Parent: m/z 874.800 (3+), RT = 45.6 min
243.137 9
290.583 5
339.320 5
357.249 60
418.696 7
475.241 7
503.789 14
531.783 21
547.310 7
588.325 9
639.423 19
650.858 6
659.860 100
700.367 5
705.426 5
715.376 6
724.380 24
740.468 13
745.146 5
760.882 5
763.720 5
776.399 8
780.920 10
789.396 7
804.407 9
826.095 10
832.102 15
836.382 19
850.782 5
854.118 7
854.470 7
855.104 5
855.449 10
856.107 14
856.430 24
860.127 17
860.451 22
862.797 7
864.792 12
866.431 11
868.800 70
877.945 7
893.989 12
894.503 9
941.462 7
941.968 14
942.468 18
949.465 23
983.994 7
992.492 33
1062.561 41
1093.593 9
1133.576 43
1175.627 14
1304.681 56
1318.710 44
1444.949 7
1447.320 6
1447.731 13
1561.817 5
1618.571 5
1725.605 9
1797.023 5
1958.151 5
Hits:
1. RLNSSYDLLIEPQSHETPGKPLK | 90%
Modifications: none
Share of listed intensity explained: 69%
Bond coverage: 10 of 22
Source protein: Pre-mRNA-splicing factor ATP-dependent RNA helicase-like protein cdc28 (cdc28, Q10752)
Residues: 92-114
Species: Schizosaccharomyces pombe
What each peak is: 659.860: y12++, 868.800: prec-H2O+++, 357.249: y3, 1304.681: b11, 1318.710: y12, 1133.576: b20++, 1062.561: b9, 992.492: b17++, 724.380: y13++, 949.465: b8, 531.783: b9++, 836.382: b7, 639.423: y6, 942.468: b16++ M+1, 1175.627: b10, 941.968: b16++, 503.789: y9++, 1447.731: y13, 740.468: y7, 780.920: y14++, 1093.593: y10, 588.325: b10++, 475.241: b8++, 547.310: y10++, 983.994: b17-NH3++, 418.696: b7++, 715.376: y13-H2O++, 650.858: y12-H2O++

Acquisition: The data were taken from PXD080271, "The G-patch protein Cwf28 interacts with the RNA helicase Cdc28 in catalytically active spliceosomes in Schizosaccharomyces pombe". The sample analysed here came from Schizosaccharomyces pombe. The sample: strain: h- cwf28-TAP::KanMX4; genotype: Cwf28 C-terminally TAP-tagged; material: tandem affinity purification eluate from cells; treatment: bait: Cwf28-TAP; medium: YE + 5S, 32 °C; extract: tandem affinity purification, tryptic digest. Protein digestion was performed with trypsin. Note that the data were acquired on LTQ Orbitrap Elite with HCD fragmentation.